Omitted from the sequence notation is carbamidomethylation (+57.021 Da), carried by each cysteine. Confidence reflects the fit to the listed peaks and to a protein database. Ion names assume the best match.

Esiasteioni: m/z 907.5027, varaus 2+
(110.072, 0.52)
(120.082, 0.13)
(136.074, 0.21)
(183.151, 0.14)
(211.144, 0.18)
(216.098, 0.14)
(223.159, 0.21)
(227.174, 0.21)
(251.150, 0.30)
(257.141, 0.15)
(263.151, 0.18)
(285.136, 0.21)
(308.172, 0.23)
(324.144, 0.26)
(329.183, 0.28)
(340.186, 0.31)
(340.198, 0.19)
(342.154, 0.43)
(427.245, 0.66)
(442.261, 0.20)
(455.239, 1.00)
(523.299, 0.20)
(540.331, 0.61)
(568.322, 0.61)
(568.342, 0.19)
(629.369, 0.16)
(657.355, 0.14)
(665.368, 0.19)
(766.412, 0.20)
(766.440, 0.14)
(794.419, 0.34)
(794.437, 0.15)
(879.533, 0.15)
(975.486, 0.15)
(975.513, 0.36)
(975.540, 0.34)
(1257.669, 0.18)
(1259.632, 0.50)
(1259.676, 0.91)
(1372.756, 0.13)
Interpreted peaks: 1259.676: y11, 1372.756: y12 +L, 794.419: y14^2 +SQ, 227.174: b2 +II, 442.261: b4 +SQ, 136.074: immonium Y
Candidate peptides:
  IISQLPAPALEYETLR | about even
Precursor neutral mass: 1812.991 Da

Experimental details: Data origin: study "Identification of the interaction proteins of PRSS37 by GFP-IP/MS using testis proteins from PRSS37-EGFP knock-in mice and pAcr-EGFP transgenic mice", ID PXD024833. The sample was obtained from Mus musculus. Sample details: material: testis; genotype: PRSS37-EGFP knock-in heterozygous; extract: anti-GFP immunoprecipitation. The digestion used trypsin. Note that the instrument was TripleTOF 5600.